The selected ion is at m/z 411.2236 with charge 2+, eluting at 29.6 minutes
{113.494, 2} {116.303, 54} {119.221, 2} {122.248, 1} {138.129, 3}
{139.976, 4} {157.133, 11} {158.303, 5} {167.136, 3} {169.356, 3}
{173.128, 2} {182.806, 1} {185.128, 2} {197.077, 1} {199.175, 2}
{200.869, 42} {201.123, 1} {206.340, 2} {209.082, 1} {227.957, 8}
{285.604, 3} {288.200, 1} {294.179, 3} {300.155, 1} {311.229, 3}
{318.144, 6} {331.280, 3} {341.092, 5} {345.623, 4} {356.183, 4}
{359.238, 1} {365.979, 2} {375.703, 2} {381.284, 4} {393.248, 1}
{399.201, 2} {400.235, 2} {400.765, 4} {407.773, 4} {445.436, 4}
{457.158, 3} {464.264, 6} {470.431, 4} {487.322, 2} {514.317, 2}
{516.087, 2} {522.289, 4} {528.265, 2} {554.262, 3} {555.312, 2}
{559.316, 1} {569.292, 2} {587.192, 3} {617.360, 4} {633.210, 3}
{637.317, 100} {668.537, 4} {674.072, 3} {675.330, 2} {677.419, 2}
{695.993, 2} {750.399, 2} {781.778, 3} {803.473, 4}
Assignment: ALDEVFK [firm, 98%]
Modifications: none
Formula: C38H60N8O12
Calculated monoisotopic mass: 820.4331 Da
Explained intensity: 35%
Cleavages seen: 6 of 6
From protein: 27 kDa glycoprotein (Q8T113)
Location: 75-81
Observed mass: 820.433 Da
Termini: one end was not made by the enzyme
Order taken from the database: none
Peak annotations:
ion	m/z
y5	637.317
a2	157.133
y4	522.289
y2	294.179
y6	750.399
y6++	375.703
b2	185.128
b6	675.330
b5	528.265
y3	393.248
b3	300.155

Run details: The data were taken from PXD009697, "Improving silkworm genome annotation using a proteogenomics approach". The sample originates from Bombyx mori. The proteins underwent trypsin digestion. The instrument used was LTQ Orbitrap.